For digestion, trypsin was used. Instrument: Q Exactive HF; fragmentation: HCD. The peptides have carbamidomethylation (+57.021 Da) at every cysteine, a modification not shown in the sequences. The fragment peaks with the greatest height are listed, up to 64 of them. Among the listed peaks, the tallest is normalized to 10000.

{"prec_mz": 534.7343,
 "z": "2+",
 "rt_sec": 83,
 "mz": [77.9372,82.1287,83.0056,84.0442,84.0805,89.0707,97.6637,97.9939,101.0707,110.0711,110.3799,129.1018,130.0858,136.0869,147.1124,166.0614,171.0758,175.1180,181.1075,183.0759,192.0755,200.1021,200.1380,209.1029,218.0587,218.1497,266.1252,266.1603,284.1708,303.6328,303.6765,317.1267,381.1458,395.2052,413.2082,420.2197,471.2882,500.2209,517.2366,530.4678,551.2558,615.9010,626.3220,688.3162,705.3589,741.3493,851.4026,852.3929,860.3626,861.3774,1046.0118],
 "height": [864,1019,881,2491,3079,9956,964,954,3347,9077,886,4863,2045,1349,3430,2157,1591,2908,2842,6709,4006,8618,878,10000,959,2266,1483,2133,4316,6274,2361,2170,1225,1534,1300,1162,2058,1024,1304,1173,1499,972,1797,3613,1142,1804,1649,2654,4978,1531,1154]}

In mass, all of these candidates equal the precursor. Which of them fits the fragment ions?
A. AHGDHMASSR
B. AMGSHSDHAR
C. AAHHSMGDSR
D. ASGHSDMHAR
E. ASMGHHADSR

It's A: AHGDHMASSR.

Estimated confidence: near certain
Peak assignments: 209.1029 b_2 | 110.0711 imm H | 860.3626 y_8 | 688.3162 y_6 | 175.1180 y_1 | 181.1075 a_2 | 551.2558 y_5 | 266.1252 b_3 | 381.1458 b_4 | 420.2197 y_4